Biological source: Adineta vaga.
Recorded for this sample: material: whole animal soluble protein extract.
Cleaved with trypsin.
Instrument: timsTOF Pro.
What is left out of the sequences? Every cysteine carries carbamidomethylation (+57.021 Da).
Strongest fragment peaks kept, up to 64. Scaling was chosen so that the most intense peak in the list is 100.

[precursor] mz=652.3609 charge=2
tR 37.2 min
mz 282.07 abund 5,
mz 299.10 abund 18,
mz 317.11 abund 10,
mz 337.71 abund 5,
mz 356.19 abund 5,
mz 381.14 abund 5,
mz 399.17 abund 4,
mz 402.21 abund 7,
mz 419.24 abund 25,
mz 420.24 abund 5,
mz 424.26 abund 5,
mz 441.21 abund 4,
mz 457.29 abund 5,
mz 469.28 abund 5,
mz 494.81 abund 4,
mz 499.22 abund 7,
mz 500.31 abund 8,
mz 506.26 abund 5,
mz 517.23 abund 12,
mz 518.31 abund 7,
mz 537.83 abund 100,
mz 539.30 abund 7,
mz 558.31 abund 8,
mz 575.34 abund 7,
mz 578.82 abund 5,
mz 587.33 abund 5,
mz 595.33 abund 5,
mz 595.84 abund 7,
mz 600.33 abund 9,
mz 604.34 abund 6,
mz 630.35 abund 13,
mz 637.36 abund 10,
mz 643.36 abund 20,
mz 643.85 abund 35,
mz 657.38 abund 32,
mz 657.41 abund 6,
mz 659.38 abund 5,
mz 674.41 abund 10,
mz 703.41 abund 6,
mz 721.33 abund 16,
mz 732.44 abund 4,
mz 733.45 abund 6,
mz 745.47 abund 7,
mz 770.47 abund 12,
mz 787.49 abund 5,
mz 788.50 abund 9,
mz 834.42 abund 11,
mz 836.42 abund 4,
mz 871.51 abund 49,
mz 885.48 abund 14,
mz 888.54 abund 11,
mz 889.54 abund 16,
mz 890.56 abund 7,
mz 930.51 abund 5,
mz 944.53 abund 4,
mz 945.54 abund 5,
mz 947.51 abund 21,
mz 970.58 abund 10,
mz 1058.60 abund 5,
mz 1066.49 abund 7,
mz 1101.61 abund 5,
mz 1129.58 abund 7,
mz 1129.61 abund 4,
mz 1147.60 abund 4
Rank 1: NDSVTIVRPFR, near certain
Modified residues: none | Theoretical neutral mass: 1302.7044 Da | Intensity explained: 59% | Cleavages seen: 9 of 10 | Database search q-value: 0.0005 | Order taken from the database: P9-F10
Identified fragments: 299.10 b3-H2O, 317.11 b3, 337.71 y5++, 402.21 y3-NH3, 419.24 y3, 499.22 b5-H2O, 517.23 b5, 537.83 y9++, 558.31 y4-NH3, 575.34 y4, 595.33 y10++, 643.36 precursor-H2O++, 643.85 precursor-NH3++, 657.38 y5-NH3, 674.41 y5, 770.47 y6-NH3, 787.49 y6, 871.51 y7-NH3, 885.48 b8, 888.54 y7, 970.58 y8-NH3, 1101.61 a10, 1129.61 b10